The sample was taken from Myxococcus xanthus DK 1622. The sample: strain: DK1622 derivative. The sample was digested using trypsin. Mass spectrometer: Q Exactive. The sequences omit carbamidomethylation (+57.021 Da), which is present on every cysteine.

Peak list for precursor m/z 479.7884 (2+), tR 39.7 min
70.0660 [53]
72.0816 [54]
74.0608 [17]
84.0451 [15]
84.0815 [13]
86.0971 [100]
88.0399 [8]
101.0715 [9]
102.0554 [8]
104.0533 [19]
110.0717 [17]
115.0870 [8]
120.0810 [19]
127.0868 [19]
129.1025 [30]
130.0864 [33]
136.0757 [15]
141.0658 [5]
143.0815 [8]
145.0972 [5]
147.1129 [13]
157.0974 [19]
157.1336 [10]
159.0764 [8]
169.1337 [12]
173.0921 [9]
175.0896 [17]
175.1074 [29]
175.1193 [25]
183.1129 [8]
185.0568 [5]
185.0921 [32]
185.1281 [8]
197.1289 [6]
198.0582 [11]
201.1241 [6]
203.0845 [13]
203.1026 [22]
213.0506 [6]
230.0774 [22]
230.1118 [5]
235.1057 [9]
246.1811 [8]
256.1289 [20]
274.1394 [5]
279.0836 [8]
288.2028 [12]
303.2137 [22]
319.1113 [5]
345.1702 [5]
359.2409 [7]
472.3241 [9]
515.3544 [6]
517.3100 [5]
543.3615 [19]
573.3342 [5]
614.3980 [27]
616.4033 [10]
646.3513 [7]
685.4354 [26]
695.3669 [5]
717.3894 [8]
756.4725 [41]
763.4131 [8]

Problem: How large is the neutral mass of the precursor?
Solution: 957.562 Da, which is the difference m/z − 1.00728 multiplied by 2.

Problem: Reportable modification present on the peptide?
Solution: No.

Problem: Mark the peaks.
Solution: y1 175.1193 | y2 288.2028 | y3 359.2409 | y4 472.3241 | y5 543.3615 | y6 614.3980 | y7 685.4354 | y8 756.4725 | b2 203.1026 | b3 274.1394 | b2-H2O 185.0921 | b3-H2O 256.1289 | a1 74.0608 | a2 175.1074 | immonium L/I 86.0971

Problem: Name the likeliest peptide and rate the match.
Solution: TTAAAALALR (99%)

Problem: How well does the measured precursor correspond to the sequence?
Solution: Since the calculated m/z is 479.7876, the error works out to +1.6 ppm.

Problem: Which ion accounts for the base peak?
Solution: The signal at m/z 86.0971 corresponds to immonium L/I, namely the immonium ion of leucine or isoleucine.